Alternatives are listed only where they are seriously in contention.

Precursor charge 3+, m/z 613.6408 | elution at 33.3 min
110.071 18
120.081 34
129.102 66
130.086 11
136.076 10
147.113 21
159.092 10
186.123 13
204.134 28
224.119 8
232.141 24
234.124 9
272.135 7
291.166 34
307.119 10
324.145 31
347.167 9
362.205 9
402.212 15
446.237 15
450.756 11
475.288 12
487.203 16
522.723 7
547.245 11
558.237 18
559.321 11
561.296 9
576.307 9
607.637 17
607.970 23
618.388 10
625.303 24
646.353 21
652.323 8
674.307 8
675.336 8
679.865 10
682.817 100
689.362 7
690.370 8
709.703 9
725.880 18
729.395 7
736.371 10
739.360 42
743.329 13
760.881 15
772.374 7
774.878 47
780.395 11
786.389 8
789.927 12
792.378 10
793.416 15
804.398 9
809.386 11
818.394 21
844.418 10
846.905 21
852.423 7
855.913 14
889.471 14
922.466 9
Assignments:
* 120.081 = immonium F
* 129.102 = y1-H2O+
* 130.086 = y1-NH3+
* 147.113 = y1+
* 186.123 = y2-H2O+
* 204.134 = y2+
* 272.135 = b2+
* 291.166 = y3+
* 362.205 = y4+
* 402.212 = b6++
* 475.288 = y5+
* 607.637 = precursor-H2O+++
* 607.970 = precursor-NH3+++
* 625.303 = b10++
* 674.307 = b11-NH3++
* 682.817 = b11++
* 739.360 = b12++
* 774.878 = b13++
* 786.389 = b6-NH3+
* 792.378 = y8+
* 809.386 = b14-H2O++
* 818.394 = b14++
* 846.905 = b15++
Match: RDFIRDMISDDLASGK - 99%
Modifications: none | Chemical formula: C77H127N23O27S | Precursor error: +0.7 ppm | Intensity explained: 54% | Backbone bonds with an ion: 9 of 15 | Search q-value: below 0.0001 | Protein match: Glutamine--tRNA ligase (glnS, B2UNE7) | Protein positions: 9-24 | Protein's organism: Akkermansia muciniphila | Order not shown by the fragments: R1-D2, F3-D6, M7-I8, S9-D10
Another precursor seems to contribute: WHPGKGVGMGRDYTIFSLVDGR, charge 4, m/z 612.81; its peaks: y2+ 232.141, b2+ 324.145, y3+ 347.167, y4+ 446.237, y5+ 559.321, y6+ 646.353, y7+ 793.416

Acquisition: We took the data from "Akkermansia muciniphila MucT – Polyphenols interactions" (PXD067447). The sample comes from Akkermansia muciniphila ATCC BAA-835. Enzyme: trypsin. The spectra come from Orbitrap Exploris 480, and fragmentation was by HCD.